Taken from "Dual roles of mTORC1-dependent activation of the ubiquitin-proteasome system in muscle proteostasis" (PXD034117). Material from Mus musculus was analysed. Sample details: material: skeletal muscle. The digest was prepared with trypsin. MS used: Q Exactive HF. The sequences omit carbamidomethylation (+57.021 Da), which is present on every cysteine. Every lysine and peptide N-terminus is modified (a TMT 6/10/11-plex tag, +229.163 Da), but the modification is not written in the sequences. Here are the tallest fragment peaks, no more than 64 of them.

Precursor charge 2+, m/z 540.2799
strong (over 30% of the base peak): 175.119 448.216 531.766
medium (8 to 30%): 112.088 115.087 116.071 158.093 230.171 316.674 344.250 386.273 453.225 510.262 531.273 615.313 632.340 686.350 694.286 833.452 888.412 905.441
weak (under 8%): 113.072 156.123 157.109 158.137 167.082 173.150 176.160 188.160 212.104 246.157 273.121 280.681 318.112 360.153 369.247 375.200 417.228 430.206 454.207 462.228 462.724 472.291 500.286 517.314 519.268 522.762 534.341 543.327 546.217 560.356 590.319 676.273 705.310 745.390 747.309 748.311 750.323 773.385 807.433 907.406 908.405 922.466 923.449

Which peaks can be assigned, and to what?
112.09 is imm R-NH3 | 157.11 is y1-H2O | 158.09 is y1-NH3 | 175.12 is y1 | 230.17 is tag ion | 273.12 is y2-NH3 | 318.11 is internal MDA | 360.15 is y3-NH3 | 386.27 is b1 | 430.21 is y4-H2O | 448.22 is y4 | 453.23 is b6^2 | 500.29 is b2-NH3 | 517.31 is b2 | 531.27 is parent-H2O^2 | 531.77 is parent-NH3^2 | 546.22 is y5-NH3 | 615.31 is b3-NH3 | 632.34 is b3 | 676.27 is y6-H2O | 686.35 is b4-NH3 | 694.29 is y6 | 773.39 is b5-NH3 | 888.41 is b6-NH3 | 905.44 is b6

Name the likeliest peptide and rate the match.
RMDASDR
ID confidence: 0.95

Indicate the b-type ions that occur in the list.
b1, b2, b3 and b6.

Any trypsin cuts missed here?
After R1; 1 in total.